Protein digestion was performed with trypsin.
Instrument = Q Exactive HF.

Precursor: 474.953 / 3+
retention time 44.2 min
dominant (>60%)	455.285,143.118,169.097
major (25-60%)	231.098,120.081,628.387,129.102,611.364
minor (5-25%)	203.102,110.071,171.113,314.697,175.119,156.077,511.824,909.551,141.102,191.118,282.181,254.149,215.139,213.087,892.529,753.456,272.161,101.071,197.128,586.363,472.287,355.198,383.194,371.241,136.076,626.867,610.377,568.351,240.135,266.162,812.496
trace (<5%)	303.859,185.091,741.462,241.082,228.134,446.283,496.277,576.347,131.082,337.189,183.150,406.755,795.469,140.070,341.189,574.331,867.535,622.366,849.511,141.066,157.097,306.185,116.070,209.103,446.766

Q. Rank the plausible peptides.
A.
1. GLTEIPAIPSRIR 99%

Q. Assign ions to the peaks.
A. 175.119: y1, 628.387: y5, 314.697: y5++, 741.462: y6, 371.241: y6++, 812.496: y7, 406.755: y7++, 909.551: y8, 455.285: y8++, 511.824: y9++, 576.347: y10++, 626.867: y11++, 171.113: b2, 272.161: b3, 795.469: b8, 892.529: b9, 610.377: y5-H2O, 611.364: y5-NH3, 306.185: y5-NH3++, 446.283: y8-H2O++, 446.766: y8-NH3++, 254.149: b3-H2O, 383.194: b4-H2O, 496.277: b5-H2O, 143.118: a2, 141.102: internal PA-CO, 157.097: internal PS-CO, 169.097: internal PA, 185.091: internal PS, 197.128: internal LT-H2O, 203.102: internal TE-CO, 213.087: internal TE-H2O, 215.139: internal LT, 231.098: internal TE, 282.181: internal IPA, 622.366: internal PAIPSR

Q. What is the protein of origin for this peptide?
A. Keratocan (Kera, A6IG68, Rattus norvegicus), residues 63 to 75.

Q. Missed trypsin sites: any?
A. 1 (after R11).

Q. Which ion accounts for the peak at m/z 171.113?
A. The ion b2 gives the peak at m/z 171.113; it corresponds to the first 2 residues (GL), charge 1+.

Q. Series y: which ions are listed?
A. y1, y5, y6, y7, y8, y9, y10 and y11.